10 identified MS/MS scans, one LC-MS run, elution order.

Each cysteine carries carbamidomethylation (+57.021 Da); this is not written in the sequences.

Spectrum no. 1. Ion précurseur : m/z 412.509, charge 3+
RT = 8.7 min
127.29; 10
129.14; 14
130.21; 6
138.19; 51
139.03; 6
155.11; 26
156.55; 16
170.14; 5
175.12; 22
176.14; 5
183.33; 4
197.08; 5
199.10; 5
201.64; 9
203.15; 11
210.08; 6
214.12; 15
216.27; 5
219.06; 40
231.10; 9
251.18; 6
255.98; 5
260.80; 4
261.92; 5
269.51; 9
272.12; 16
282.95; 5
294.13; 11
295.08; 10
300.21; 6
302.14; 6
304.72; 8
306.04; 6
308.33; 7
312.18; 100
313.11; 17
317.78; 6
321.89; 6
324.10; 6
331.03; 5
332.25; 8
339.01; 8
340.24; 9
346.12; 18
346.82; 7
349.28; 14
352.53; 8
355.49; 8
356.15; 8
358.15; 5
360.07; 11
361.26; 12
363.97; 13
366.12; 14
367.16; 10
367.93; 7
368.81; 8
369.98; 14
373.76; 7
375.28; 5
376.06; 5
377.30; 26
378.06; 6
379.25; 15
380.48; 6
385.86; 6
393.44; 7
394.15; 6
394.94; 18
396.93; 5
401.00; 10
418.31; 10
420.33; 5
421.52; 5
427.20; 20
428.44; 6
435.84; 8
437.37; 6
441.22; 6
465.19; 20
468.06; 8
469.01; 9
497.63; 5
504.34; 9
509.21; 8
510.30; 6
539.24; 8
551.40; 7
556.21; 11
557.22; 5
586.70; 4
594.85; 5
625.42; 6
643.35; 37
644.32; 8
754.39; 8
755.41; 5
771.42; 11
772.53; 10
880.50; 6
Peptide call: AM[+15.9949]M[+15.9949]VQSEDHR (99%)
PTMs: oxidation on M2 and oxidation on M3; Calculated mass: 1234.5071 Da; Matched intensity: 36%; From protein: Serine--glyoxylate aminotransferase (KEC54_10185, A0AAX3WMZ9); Position in protein: 27-36; Protein's organism: Methylorubrum extorquens; Order not shown by the fragments: A1-M2
Peak annotations: 156.55 y2++, 175.12 y1, 214.12 y3++, 219.06 b2, 294.13 y2-H2O, 312.18 y2, 366.12 b3, 377.30 y6-H2O++, 427.20 y3, 435.84 y7++, 465.19 b4, 509.21 y8++, 539.24 y4-NH3, 556.21 y4, 557.22 y4 M+1, 643.35 y5, 644.32 y5 M+1, 771.42 y6

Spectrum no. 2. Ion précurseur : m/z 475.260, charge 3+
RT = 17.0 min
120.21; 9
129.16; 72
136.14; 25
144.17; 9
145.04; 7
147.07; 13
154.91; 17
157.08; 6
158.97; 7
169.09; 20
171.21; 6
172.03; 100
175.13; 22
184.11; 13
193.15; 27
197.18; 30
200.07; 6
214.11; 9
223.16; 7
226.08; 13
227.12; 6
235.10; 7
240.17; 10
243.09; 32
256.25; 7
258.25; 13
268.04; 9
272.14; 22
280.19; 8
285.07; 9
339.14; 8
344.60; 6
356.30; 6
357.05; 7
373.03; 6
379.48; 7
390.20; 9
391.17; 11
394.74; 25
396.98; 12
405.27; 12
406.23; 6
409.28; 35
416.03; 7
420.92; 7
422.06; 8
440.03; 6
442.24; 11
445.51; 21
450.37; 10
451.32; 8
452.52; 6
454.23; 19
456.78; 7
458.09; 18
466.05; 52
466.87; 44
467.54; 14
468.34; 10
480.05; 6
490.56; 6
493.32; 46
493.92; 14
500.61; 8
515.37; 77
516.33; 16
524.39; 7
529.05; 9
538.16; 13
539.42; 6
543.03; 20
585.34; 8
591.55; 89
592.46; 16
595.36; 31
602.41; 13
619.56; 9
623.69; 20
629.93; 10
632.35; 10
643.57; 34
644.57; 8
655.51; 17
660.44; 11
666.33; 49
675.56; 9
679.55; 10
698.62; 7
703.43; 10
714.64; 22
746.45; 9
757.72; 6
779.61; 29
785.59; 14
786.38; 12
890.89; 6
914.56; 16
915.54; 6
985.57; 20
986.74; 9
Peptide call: NGAPVAEAAKPAATR (99%)
PTMs: none; Calculated mass: 1422.7579 Da; Matched intensity: 37%; From protein: Cytochrome c oxidase assembly protein CtaG (ctaG, A0AAX3WCN7); Position in protein: 186-200; Protein's organism: Methylorubrum extorquens; Order not shown by the fragments: P11-A12, A13-T14
Peak annotations: 144.17 a2, 157.08 y1-H2O, 172.03 b2, 175.13 y1, 226.08 b3-NH3, 243.09 b3, 258.25 y5++ or y2-H2O, 391.17 b9++, 458.09 y9++, 493.32 y10++, 515.37 y5, 516.33 y5 M+1, 539.42 b12++, 543.03 y11++, 591.55 y12++, 643.57 y6, 644.57 y6 M+1, 655.51 y14++, 714.64 y7, 785.59 y8, 914.56 y9, 915.54 y9 M+1, 985.57 y10, 986.74 y10 M+1

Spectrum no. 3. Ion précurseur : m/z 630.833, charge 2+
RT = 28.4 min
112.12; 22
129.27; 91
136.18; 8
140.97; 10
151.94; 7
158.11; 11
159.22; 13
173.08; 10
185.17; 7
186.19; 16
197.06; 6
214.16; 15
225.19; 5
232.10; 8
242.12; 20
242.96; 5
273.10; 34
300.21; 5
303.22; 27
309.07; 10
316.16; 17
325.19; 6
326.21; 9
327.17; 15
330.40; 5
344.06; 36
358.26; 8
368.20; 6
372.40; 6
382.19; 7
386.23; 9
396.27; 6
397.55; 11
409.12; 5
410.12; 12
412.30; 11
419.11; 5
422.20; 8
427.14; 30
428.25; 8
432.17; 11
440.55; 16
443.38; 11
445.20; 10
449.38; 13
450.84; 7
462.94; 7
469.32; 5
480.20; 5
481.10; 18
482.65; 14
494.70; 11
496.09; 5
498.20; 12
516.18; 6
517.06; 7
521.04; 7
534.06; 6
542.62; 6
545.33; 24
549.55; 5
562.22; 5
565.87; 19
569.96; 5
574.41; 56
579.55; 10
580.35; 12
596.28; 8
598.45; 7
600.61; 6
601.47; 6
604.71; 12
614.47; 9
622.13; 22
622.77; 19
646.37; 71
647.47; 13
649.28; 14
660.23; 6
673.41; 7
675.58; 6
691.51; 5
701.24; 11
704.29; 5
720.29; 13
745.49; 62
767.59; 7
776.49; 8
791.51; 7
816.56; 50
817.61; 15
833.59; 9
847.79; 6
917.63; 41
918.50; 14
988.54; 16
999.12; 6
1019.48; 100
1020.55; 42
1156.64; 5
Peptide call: TGNATAVTLEQR (99%)
PTMs: none; Calculated mass: 1259.6470 Da; Matched intensity: 39%; Order not shown by the fragments: Q11-R12
Peak annotations: 158.11 y1-NH3, 159.22 b2, 273.10 b3, 303.22 y2, 316.16 a4, 326.21 b4-H2O, 327.17 b4-NH3, 344.06 b4, 427.14 b5-H2O, 432.17 y3, 445.20 b5, 494.70 y9++, 498.20 b6-H2O, 516.18 b6, 545.33 y4, 580.35 y11++, 622.13 precursor-H2O++, 646.37 y5, 647.47 y5 M+1, 745.49 y6, 816.56 y7, 817.61 y7 M+1, 917.63 y8, 918.50 y8 M+1, 988.54 y9

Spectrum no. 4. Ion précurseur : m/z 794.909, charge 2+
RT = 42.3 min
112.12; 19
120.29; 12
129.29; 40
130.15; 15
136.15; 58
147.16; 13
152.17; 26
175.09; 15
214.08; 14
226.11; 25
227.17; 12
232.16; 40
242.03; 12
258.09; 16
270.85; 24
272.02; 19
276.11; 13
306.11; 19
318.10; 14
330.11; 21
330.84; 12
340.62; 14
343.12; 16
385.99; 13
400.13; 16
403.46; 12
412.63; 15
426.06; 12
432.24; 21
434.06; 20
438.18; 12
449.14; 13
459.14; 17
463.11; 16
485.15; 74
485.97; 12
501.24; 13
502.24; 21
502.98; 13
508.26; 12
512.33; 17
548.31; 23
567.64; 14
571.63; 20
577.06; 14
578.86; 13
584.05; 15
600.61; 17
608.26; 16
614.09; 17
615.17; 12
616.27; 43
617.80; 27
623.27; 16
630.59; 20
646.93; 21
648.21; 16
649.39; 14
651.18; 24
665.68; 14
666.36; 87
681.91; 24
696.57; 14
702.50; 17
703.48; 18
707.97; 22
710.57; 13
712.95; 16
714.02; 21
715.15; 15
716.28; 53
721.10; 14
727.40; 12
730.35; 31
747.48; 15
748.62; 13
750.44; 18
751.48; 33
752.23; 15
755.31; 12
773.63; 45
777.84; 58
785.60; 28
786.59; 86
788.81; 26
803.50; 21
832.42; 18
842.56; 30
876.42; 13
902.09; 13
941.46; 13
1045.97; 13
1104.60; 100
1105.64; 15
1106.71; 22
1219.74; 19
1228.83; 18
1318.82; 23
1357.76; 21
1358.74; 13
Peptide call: NRVDYVPIAEAEGR (99%)
PTMs: none; Calculated mass: 1587.8005 Da; Matched intensity: 25%; Order not shown by the fragments: N1-R2, P7-E10
Peak annotations: 136.15 Y immonium, 175.09 y1, 214.08 y2-H2O, 232.16 y2, 432.24 y4, 485.15 b4, 485.97 b4 M+1, 648.21 b5, 727.40 y7-H2O, 730.35 b6-NH3, 747.48 b6, 842.56 y8, 941.46 y9, 1104.60 y10, 1105.64 y10 M+1, 1219.74 y11, 1228.83 b11, 1318.82 y12, 1357.76 b12, 1358.74 b12 M+1

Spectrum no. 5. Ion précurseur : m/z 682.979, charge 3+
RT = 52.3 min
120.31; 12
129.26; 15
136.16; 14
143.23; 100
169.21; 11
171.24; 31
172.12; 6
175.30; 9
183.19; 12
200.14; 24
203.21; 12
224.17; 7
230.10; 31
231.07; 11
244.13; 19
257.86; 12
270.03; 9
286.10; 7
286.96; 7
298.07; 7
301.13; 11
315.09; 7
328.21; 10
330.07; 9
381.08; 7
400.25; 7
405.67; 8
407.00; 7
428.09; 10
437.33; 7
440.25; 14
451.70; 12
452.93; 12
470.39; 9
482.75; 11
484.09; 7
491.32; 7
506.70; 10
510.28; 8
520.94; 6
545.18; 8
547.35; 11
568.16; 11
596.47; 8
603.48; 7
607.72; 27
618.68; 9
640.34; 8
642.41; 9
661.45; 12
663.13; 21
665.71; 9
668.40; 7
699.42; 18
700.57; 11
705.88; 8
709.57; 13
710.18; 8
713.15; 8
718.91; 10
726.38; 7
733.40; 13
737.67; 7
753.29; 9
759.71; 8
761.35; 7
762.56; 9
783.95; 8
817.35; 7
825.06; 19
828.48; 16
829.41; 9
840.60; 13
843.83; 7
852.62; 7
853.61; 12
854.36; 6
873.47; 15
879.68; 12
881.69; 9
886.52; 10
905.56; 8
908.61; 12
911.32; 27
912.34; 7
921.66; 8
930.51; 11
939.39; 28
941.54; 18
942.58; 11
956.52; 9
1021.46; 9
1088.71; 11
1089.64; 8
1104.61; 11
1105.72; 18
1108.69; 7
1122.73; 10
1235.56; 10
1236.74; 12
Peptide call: AVDGGPDTVMYLEGSDQHR (99%)
PTMs: none; Calculated mass: 2045.9113 Da; Matched intensity: 25%; From protein: Isoleucine--tRNA ligase (ileS, A0AAX3WNY5); Position in protein: 606-624; Protein's organism: Methylorubrum extorquens; Order not shown by the fragments: A1-V2, P6-V9, S15-D16, Q17-H18
Peak annotations: 136.16 Y immonium, 143.23 a2, 171.24 b2, 175.30 y1, 286.10 b3, 400.25 b5, 440.25 y3, 618.68 y10++, 642.41 y5, 699.42 y6, 828.48 y7, 829.41 y7 M+1, 881.69 y16++, 941.54 y8, 942.58 y8 M+1, 1104.61 y9, 1235.56 y10

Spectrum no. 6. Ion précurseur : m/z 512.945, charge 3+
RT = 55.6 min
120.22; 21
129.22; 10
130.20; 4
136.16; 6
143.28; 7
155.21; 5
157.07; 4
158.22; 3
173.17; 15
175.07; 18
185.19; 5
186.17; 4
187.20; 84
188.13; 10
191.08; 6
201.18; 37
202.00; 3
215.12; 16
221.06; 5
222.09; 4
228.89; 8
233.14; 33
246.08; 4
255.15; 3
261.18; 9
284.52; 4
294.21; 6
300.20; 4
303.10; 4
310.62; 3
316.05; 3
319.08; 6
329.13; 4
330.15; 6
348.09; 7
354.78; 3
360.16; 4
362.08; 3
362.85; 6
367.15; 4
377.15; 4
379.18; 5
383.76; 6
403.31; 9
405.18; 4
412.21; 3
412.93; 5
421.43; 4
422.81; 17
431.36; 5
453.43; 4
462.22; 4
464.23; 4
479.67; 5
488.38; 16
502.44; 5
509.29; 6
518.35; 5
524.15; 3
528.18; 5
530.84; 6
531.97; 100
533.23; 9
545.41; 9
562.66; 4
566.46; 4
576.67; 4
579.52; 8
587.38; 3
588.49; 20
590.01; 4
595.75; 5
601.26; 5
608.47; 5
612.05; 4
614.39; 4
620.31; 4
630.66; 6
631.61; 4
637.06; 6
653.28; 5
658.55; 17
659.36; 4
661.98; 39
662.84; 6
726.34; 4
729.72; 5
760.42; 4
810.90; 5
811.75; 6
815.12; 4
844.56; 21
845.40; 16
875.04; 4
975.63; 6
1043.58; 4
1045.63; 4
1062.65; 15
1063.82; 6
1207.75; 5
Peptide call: TLFISMGEINKGAR (99%)
PTMs: none; Calculated mass: 1535.8130 Da; Matched intensity: 45%; Order not shown by the fragments: T1-L2, G7-E8, N10-A13
Peak annotations: 120.22 F immonium, 175.07 y1, 187.20 a2, 215.12 b2, 422.81 y8++, 488.38 y9++, 531.97 y10++, 545.41 y5, 588.49 y11++, 658.55 y6, 659.36 y6 M+1, 661.98 y12++, 844.56 y8, 975.63 y9, 1062.65 y10, 1063.82 y10 M+1

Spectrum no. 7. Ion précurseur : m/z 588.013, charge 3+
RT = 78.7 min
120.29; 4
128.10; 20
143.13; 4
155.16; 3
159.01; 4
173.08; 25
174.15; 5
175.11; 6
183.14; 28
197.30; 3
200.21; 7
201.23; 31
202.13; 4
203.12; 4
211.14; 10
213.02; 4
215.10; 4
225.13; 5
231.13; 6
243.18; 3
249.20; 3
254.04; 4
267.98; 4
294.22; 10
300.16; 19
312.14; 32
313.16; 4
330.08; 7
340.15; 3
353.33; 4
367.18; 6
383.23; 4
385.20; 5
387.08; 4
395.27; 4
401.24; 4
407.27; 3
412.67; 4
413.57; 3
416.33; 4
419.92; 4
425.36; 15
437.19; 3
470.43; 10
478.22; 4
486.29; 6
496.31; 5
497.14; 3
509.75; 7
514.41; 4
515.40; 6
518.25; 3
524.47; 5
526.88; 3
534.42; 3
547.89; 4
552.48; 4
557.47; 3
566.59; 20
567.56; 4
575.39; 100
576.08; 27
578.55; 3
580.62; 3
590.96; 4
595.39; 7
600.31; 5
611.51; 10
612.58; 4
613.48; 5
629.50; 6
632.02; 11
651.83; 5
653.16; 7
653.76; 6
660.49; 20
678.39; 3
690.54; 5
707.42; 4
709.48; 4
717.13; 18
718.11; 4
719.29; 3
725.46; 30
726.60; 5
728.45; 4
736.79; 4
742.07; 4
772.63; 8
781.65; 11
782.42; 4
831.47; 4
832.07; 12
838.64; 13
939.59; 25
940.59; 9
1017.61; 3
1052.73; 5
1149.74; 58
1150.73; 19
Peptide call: VTELGLPLTLNSVIHR (99%)
PTMs: none; Calculated mass: 1761.0149 Da; Matched intensity: 58%; From protein: PqqA peptide cyclase (pqqE, A9W3R0); Position in protein: 152-167; Protein's organism: Methylorubrum extorquens; Order not shown by the fragments: E3-G5
Peak annotations: 175.11 y1, 183.14 b2-H2O, 201.23 b2, 294.22 y2-H2O, 312.14 y2, 407.27 y3-H2O, 425.36 y3, 470.43 y8++, 524.47 y4, 526.88 y9++, 566.59 y10-H2O++, 575.39 y10++, 595.39 b6-H2O, 611.51 y5, 612.58 y5 M+1, 613.48 b6, 632.02 y11++, 660.49 y12++ or b13-H2O++, 707.42 y6-H2O, 717.13 y13++ or b14-H2O++, 725.46 y6, 726.60 y6 M+1, 781.65 y14++, 832.07 y15++, 838.64 y7, 939.59 y8, 940.59 y8 M+1, 1052.73 y9, 1149.74 y10, 1150.73 y10 M+1

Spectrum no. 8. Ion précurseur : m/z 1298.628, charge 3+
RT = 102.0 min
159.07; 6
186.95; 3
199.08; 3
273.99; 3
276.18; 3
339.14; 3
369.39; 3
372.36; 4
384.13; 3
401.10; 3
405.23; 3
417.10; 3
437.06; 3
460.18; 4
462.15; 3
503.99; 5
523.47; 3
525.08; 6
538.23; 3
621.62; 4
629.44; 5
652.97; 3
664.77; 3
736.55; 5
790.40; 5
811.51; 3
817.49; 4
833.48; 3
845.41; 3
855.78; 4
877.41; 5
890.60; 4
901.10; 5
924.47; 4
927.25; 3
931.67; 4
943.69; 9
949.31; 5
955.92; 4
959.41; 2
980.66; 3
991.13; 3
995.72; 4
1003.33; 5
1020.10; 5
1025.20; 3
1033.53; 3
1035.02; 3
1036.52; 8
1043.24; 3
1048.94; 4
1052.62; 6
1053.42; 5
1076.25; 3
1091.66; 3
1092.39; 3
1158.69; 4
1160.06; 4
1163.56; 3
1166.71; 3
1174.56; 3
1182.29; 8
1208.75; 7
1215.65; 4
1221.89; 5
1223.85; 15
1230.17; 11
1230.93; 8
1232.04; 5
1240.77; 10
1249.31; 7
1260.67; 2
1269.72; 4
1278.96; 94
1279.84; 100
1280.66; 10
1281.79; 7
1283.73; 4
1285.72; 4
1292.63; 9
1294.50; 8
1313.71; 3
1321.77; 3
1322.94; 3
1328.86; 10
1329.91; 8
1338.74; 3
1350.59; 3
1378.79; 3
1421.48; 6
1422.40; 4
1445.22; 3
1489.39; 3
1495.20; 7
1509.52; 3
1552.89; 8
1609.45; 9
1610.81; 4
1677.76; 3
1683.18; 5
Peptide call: WGQSAFDNFSVVPPGTGICHQVNLEYLSQTVWTR (90%)
PTMs: only the fixed ones; Calculated mass: 3892.8631 Da; Matched intensity: 23%; Order not shown by the fragments: W1-F6, D7-V12, P14-L27, Q29-V31, T33-R34
Peak annotations: 276.18 y2, 462.15 y3, 790.40 y6, 877.41 y7, 1230.17 y21++, 1278.96 y22++, 1292.63 precursor-H2O+++, 1338.74 b12, 1552.89 b28++, 1609.45 y28++

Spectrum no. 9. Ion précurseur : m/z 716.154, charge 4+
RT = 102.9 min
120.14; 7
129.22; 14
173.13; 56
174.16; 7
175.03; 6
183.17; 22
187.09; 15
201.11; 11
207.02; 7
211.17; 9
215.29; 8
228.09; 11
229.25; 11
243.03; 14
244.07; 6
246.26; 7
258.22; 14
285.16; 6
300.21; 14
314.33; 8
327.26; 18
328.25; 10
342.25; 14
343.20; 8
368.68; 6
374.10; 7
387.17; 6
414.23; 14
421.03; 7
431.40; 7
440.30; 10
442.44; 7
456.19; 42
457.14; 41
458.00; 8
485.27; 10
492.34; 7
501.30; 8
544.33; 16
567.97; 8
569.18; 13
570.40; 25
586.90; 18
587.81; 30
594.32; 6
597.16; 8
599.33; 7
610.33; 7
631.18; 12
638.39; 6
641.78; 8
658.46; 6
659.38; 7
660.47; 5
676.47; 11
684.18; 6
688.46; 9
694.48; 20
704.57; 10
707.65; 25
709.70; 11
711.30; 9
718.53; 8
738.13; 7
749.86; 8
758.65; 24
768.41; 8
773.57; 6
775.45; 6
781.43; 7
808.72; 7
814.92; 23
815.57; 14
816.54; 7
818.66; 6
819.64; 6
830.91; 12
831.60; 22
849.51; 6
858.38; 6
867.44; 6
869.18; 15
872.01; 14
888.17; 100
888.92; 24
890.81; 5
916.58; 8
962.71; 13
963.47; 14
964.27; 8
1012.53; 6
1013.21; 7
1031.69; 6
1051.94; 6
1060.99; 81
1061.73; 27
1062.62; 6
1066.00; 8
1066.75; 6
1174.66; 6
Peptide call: TVGINEKPPLALLEALDREFGLNVPR (99%)
PTMs: none; Calculated mass: 2860.5811 Da; Matched intensity: 32%; Order not shown by the fragments: T1-V2, I4-K7, L10-L12, E14-D17, R18-R26
Peak annotations: 120.14 F immonium, 173.13 a2, 183.17 b2-H2O, 201.11 b2, 258.22 b3, 485.27 y4 or b5, 544.33 y9++, 707.65 y19+++, 758.65 y13++, 814.92 y14++, 869.18 y23+++, 888.17 b17++ or y24+++, 963.47 y17++, 1060.99 y19++

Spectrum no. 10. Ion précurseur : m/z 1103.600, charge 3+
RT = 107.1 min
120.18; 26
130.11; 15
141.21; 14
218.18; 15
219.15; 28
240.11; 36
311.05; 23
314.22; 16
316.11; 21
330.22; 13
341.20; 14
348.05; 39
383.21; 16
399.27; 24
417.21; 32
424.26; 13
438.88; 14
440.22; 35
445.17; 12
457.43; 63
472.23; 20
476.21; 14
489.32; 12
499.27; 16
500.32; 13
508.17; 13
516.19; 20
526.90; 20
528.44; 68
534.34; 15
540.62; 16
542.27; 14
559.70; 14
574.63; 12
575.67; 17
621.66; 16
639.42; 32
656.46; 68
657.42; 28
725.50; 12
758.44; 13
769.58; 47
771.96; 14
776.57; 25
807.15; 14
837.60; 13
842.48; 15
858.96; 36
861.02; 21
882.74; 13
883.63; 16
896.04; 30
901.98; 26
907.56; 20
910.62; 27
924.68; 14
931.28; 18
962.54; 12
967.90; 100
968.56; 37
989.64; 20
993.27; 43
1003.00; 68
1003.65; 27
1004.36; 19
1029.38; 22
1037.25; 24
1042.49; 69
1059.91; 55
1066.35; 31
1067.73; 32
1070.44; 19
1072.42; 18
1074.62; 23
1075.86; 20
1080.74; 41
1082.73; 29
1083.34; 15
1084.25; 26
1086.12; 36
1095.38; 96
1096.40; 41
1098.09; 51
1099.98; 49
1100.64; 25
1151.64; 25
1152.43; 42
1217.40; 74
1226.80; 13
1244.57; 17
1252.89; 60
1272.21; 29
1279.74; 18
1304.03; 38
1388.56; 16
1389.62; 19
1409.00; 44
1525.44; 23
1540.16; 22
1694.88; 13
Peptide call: FVTSVSALAMLALAPAALSSGAYANDKLVELSK (99%)
PTMs: none; Calculated mass: 3307.7738 Da; Matched intensity: 27%; Order not shown by the fragments: F1-T3, S4-V5, S6-L8, P15-A16, L18-A22, Y23-V29, E30-K33
Peak annotations: 120.18 F immonium, 130.11 y1-NH3, 219.15 a2, 330.22 b3-H2O or y3-NH3, 348.05 b3, 417.21 b4-H2O, 476.21 y4, 516.19 b5-H2O, 534.34 b5, 883.63 y17++, 967.90 y19++, 1003.00 y20++, 1059.91 y21++, 1095.38 y22++, 1151.64 y23++, 1217.40 y24++, 1252.89 y25++, 1279.74 y11, 1388.56 y28++, 1694.88 y16

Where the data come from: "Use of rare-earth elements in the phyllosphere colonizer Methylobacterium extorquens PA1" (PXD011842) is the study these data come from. Organism: Methylorubrum extorquens PA1. The sample: strain: PA1; material: bacterial cells. The digesting enzyme was trypsin. Acquisition: HCD on Orbitrap Fusion. Fragment m/z values are accurate only to about 0.5.